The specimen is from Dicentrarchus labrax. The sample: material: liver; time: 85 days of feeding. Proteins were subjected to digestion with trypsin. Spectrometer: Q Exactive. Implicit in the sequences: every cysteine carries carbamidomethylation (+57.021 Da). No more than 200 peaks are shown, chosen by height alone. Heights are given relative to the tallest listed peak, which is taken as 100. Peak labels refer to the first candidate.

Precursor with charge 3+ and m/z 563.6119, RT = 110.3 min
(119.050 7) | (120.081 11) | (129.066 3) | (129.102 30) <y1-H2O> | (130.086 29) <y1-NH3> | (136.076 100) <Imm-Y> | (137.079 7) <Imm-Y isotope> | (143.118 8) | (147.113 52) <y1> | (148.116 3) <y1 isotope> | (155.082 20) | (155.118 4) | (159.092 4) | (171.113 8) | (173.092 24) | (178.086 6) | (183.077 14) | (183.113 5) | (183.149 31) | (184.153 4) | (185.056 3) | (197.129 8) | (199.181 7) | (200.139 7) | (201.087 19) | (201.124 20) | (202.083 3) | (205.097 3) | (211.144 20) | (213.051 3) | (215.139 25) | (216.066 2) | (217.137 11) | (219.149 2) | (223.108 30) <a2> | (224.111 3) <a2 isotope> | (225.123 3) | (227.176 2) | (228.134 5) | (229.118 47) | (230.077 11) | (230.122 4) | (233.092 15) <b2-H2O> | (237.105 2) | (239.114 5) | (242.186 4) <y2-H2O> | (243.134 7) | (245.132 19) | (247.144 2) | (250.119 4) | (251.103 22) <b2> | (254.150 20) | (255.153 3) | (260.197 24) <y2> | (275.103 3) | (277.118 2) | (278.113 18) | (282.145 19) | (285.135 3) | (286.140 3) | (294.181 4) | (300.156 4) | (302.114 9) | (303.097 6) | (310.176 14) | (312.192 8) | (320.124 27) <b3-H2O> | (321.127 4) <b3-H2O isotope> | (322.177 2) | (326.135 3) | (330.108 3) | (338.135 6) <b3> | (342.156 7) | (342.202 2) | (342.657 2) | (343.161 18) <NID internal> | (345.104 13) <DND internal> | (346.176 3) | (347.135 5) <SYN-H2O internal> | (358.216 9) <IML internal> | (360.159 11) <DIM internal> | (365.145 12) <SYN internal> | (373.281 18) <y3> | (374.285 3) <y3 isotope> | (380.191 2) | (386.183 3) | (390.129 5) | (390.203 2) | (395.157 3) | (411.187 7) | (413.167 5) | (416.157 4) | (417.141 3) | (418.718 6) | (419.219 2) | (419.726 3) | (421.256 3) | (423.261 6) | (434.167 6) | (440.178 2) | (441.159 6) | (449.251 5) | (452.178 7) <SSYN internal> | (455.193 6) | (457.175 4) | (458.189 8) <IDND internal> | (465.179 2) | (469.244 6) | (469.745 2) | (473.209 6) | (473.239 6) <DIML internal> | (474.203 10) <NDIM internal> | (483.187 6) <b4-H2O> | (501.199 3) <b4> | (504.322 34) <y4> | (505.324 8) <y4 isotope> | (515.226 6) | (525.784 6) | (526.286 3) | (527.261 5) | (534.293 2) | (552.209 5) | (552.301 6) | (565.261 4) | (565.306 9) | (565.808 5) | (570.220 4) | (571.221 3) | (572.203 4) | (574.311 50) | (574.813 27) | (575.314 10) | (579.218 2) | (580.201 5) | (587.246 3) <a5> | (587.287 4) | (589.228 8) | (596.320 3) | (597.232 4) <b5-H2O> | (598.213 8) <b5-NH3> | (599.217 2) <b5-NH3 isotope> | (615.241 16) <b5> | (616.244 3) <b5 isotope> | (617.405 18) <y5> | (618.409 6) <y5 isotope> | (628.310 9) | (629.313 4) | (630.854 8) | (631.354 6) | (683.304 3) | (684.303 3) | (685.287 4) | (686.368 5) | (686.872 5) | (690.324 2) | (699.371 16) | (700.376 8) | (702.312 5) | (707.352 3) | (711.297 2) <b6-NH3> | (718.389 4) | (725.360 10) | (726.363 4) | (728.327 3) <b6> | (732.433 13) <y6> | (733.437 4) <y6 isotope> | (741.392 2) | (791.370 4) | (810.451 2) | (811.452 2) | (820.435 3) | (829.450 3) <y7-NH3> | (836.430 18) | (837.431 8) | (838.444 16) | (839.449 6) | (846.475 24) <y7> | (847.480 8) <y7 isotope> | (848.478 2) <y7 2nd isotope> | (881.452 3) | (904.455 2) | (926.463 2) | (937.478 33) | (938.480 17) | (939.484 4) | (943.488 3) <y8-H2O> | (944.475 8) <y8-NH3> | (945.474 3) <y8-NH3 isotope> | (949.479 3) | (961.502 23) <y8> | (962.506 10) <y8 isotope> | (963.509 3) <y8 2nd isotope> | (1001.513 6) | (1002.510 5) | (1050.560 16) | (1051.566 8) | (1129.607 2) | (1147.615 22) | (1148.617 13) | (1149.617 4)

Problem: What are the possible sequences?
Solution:
- YSSYNIDNDIMLIK (99%)
Probably mixed in: EAVELPLTHFELYK/3 at m/z 563.63, with b2 201.087, b3 300.156, y2 310.176, y3 423.261, y4 552.301, y5 699.371, y6 836.430, y7 937.478, y8 1050.560, y9 1147.615